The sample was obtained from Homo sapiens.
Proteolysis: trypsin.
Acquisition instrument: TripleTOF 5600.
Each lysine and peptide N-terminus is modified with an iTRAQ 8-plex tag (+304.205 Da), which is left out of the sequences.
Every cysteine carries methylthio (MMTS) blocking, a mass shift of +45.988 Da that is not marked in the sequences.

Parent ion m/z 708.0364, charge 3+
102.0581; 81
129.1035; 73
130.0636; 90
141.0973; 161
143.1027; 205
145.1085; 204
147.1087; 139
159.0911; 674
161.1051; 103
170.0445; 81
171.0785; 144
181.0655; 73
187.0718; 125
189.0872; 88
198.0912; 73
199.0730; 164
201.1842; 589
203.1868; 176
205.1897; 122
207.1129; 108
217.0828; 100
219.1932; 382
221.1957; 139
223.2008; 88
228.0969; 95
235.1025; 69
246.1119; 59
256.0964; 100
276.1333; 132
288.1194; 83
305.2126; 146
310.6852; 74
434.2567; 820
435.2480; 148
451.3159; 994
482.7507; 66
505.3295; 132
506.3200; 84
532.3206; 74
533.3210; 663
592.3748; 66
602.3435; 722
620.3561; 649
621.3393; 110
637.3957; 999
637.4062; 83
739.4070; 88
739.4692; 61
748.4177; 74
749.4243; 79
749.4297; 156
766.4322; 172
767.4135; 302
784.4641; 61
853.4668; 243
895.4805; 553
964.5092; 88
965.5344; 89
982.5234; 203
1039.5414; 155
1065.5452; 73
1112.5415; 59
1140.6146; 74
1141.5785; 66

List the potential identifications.
1. EVSFQSTGESEWK [firm, 99%]

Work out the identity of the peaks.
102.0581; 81 none
129.1035; 73 none
130.0636; 90 none
141.0973; 161 none
143.1027; 205 none
145.1085; 204 none
147.1087; 139 none
159.0911; 674 imm. W
161.1051; 103 none
170.0445; 81 none
171.0785; 144 none
181.0655; 73 none
187.0718; 125 int. GE
189.0872; 88 int. ST
198.0912; 73 none
199.0730; 164 none
201.1842; 589 none
203.1868; 176 none
205.1897; 122 none
207.1129; 108 none
217.0828; 100 int. ES
219.1932; 382 none
221.1957; 139 none
223.2008; 88 none
228.0969; 95 none
235.1025; 69 none
246.1119; 59 none
256.0964; 100 none
276.1333; 132 int. FQ
288.1194; 83 int. TGE
305.2126; 146 cleaved tag
310.6852; 74 y2-NH3 2+
434.2567; 820 b1
435.2480; 148 none
451.3159; 994 y1
482.7507; 66 y5-H2O 2+
505.3295; 132 a2
506.3200; 84 none
532.3206; 74 none
533.3210; 663 b2
592.3748; 66 none
602.3435; 722 b3-H2O
620.3561; 649 b3
621.3393; 110 none
637.3957; 999 y2
637.4062; 83 none
739.4070; 88 none
739.4692; 61 none
748.4177; 74 y3-H2O
749.4243; 79 b4-H2O
749.4297; 156 none
766.4322; 172 y3
767.4135; 302 b4
784.4641; 61 none
853.4668; 243 y4
895.4805; 553 b5
964.5092; 88 b6-H2O
965.5344; 89 none
982.5234; 203 b6
1039.5414; 155 y6
1065.5452; 73 b7-H2O
1112.5415; 59 none
1140.6146; 74 none
1141.5785; 66 none

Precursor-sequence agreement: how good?
Calculated m/z: 708.0353; error: +1.6 ppm.

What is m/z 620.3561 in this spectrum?
The annotation at m/z 620.3561 is b3, which stands for the first 3 residues (EVS), charge 1+.

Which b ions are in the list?
b1, b2, b3, b4, b5 and b6.

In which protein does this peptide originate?
Complement component 1 Q subcomponent-binding protein, mitochondrial (C1QBP, Q07021), residues 208 to 220.